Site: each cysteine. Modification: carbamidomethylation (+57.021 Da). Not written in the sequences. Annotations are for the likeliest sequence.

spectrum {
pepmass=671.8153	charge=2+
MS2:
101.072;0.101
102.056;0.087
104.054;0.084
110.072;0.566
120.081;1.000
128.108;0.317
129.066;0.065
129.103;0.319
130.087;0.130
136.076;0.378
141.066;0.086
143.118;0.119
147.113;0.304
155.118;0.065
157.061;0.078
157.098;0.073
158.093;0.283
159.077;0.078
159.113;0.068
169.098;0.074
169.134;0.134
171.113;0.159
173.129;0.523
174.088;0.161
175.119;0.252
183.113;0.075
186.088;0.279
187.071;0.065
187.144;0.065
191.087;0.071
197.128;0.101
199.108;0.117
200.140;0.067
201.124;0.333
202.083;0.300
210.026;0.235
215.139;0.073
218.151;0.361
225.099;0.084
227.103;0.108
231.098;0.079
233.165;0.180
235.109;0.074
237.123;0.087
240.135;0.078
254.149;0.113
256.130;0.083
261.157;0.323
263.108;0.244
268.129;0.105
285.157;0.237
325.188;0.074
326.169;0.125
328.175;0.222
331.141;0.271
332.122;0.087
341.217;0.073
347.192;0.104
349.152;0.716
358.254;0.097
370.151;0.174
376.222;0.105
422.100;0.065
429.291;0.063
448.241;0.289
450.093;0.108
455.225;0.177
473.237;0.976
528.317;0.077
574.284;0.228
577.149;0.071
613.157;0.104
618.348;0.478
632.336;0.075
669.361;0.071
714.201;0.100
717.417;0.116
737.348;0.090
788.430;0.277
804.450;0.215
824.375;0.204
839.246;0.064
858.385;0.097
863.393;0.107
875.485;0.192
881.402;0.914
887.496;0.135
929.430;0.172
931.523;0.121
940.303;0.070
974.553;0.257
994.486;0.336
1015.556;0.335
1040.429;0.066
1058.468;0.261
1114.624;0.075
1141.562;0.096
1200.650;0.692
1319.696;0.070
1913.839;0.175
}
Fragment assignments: 147.113: y1 +K; 261.157: y3 +GG; 473.237: y5 +PD; 574.284: y6 +T; 737.348: y7 +Y; 824.375: y8 +S; 881.402: y9 +G; 994.486: y10 +I; 1141.562: y11 +F; 202.083: b2 +NS; 349.152: b3 +F; 129.103: y1-H2O; 130.087: y1-NH3; 455.225: y5-H2O; 863.393: y9-H2O; 331.141: b3-H2O; 332.122: b3-NH3; 174.088: a2; 120.081: imm(F); 136.076: imm(Y)
Sequences that fit: {"NSFIGSYTPDGGK": 0.99}
Formula: C59H87N15O21
Theoretical neutral mass: 1341.6201 Da
Share of listed intensity explained: 36%
Bonds covered: 9 of 12
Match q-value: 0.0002
Protein match: L,D-transpeptidase LppS (lppS6, A0ABY3Z6Q7)
Protein positions: 156-168
Taxon: Streptomyces rimosus

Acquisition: Organism of origin: Streptomyces rimosus subsp. rimosus. Experimental condition: material: cells. Digestion of the proteins employed trypsin. Mass spectrometer: Q Exactive HF. Fragment peaks have been charge-reduced to 1+ wherever their charge could be determined.